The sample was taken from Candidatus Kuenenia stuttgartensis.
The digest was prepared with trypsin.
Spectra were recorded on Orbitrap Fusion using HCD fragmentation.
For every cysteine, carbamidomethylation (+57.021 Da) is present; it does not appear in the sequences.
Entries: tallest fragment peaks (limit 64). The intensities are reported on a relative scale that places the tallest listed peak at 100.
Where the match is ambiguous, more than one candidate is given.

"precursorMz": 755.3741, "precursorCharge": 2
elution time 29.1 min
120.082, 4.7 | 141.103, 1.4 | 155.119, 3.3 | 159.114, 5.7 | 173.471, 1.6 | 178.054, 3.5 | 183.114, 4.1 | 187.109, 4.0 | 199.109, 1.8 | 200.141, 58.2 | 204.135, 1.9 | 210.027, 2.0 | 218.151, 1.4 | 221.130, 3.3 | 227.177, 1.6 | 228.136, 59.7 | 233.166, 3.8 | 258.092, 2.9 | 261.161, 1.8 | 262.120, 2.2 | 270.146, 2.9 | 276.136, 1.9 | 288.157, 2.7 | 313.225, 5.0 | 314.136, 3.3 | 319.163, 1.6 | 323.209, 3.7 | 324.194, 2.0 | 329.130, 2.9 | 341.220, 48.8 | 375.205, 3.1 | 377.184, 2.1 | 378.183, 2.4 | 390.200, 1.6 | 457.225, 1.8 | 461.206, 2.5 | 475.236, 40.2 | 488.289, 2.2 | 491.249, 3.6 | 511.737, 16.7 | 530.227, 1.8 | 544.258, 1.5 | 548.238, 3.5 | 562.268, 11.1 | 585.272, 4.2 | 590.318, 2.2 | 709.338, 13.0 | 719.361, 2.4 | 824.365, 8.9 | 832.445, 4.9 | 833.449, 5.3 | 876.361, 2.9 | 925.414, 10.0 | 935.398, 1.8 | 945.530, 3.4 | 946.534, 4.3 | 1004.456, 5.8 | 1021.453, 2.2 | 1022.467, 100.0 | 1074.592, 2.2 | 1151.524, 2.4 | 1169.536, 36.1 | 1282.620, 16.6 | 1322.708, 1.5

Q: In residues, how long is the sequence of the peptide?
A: 13 residues.

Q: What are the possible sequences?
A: {"NILFPTDFSPCAK": "99%"}

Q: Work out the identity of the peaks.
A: 120.082: F immonium; 199.109: int PT; 200.141: a2+; 218.151: y2+; 227.177: int IL; 228.136: b2+; 233.166: int LF-CO; 258.092: int PC; 261.161: int LF; 313.225: a3+; 314.136: int PTD; 323.209: b3-H2O+; 324.194: b3-NH3+; 329.130: int PCA; 341.220: b3+; 378.183: y3+; 457.225: y4-H2O+; 461.206: int FPTD; 475.236: y4+; 488.289: b4+; 511.737: y9++; 544.258: y5-H2O+; 548.238: int PTDFS; 562.268: y5+; 585.272: y10++; 709.338: y6+; 824.365: y7+; 925.414: y8+; 1004.456: y9-H2O+; 1022.467: y9+; 1151.524: y10-H2O+; 1169.536: y10+; 1282.620: y11+

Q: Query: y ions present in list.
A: y2, y3, y4, y5, y6, y7, y8, y9, y10 and y11.